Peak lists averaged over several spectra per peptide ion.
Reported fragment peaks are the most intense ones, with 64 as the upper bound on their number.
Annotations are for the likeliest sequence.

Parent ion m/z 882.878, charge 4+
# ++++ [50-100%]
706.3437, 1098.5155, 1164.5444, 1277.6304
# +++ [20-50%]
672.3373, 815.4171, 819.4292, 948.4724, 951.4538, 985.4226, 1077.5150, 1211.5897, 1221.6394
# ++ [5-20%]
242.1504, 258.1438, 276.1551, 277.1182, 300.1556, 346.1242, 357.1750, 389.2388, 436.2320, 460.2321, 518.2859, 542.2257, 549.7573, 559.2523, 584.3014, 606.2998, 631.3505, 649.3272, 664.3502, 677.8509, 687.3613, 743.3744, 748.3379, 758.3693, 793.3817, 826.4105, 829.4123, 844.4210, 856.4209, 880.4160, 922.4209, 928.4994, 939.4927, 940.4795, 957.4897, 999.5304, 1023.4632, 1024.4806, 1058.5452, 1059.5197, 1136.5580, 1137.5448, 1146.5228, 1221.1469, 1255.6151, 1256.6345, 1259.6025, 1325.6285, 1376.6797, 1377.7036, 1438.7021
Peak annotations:
631.3505	y6
922.4209	y8
1023.4632	y9
1136.5580	y10
1024.4806	y9 iso1
1137.5448	y10 iso1
Hits:
  GSMEEWQAM(ox)GVMN(deam)YEMESATLLTMC(cam)ASQGLR 20%
  GSMEEWQAMGVM(ox)N(deam)YEMESATLLTMC(cam)ASQGLR 15%
  GSM(ox)EEWQAMGVMN(deam)YEMESATLLTMC(cam)ASQGLR 10%
  GSMEEWQAMGVMN(deam)YEM(ox)ESATLLTMC(cam)ASQGLR 10%

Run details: The sample is from Escherichia coli. Fragmentation was carried out by HCD.